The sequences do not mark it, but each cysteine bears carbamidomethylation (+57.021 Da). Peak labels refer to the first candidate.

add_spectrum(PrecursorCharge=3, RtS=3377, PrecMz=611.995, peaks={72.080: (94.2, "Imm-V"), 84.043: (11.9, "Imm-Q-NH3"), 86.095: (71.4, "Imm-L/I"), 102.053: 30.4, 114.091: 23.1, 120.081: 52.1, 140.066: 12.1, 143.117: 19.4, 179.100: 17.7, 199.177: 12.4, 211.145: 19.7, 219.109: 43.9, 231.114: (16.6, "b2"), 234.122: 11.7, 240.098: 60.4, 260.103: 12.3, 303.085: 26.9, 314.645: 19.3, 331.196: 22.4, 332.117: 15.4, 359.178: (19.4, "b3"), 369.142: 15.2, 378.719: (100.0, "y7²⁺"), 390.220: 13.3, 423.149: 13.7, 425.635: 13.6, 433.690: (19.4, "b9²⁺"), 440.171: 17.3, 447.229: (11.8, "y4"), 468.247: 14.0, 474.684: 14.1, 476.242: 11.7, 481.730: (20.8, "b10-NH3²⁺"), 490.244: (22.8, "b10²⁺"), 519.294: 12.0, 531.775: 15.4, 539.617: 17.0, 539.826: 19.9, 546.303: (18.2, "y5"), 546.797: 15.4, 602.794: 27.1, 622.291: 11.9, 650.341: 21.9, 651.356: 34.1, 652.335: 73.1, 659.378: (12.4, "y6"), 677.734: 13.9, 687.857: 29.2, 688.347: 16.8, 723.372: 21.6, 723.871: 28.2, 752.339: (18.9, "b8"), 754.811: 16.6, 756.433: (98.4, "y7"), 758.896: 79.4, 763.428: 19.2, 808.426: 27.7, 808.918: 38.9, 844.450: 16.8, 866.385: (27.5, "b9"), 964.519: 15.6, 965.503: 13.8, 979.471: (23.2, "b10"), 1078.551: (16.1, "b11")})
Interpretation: VMQGHAGANLVPLVASNR - 99%
Calculated mass: 1832.9679 Da
Share of listed intensity explained: 35%
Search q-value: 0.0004
From protein: N-carbamoylputrescine amidase (L484_022327, W9QRK3)
Position in protein: 387-404
Precursor neutral mass: 1832.963 Da
Stretches of unproven order: V1-M2, G4-A8, A15-R18

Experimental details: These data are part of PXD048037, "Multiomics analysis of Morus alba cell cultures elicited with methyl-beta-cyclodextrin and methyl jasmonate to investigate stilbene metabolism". The sample analysed here came from Morus alba. Conditions of this sample: material: suspension culture cells; extract: total protein, phenol extraction, tryptic digest. The protein sample was treated with trypsin for digestion. Instrument: 6550 iFunnel Q-TOF LC/MS, CID.